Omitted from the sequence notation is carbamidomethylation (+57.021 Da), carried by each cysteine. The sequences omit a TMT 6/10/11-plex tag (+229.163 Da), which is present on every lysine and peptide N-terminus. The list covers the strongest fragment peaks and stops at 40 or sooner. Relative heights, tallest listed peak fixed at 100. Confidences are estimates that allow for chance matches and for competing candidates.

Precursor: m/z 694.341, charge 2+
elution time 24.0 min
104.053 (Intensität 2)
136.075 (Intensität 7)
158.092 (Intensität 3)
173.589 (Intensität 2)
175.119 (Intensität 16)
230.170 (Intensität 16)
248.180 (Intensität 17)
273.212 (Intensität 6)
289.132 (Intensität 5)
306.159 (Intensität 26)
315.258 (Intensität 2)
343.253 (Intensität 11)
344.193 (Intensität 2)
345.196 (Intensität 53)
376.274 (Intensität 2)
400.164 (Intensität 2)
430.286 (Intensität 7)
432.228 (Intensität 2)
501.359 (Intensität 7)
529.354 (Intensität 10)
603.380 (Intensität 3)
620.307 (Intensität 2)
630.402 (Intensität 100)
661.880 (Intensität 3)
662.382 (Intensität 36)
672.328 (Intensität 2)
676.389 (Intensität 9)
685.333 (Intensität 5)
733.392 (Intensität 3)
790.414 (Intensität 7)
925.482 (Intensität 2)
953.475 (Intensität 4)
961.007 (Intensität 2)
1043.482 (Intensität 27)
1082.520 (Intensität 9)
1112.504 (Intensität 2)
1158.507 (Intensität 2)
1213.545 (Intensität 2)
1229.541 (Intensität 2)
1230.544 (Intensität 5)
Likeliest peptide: N(deam)SSTLGYEMR
Match confidence: secure, 99%
Not ruled out: nothing close
Modifications: deamidation on N1
Elemental formula: C55[13C]4H95N14[15N]O21S
Calculated mass: 1386.6652 Da
Intensity explained: 45%
Observed mass: 1386.667 Da
Peak annotations: imm. M = 104.05 | imm. Y = 136.08 | y1-NH3 = 158.09 | y1 = 175.12 | cleaved tag = 230.17 | y2-NH3 = 289.13 | y2 = 306.16 | b1 = 345.20 | b2 = 432.23 | b4 = 620.31 | parent-H2O++ = 685.33 | b5 = 733.39 | b6 = 790.41 | a7 = 925.48 | b7 = 953.48 | y9 = 1043.48 | b8 = 1082.52

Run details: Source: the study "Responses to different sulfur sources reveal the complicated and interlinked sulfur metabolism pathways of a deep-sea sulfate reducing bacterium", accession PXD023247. The sample under study is from Oceanidesulfovibrio marinus. Experimental condition: run type: fraction series; strain: CS1; material: cells. Digestion was done with trypsin. MS2 spectra: HCD, acquired on Q Exactive Plus.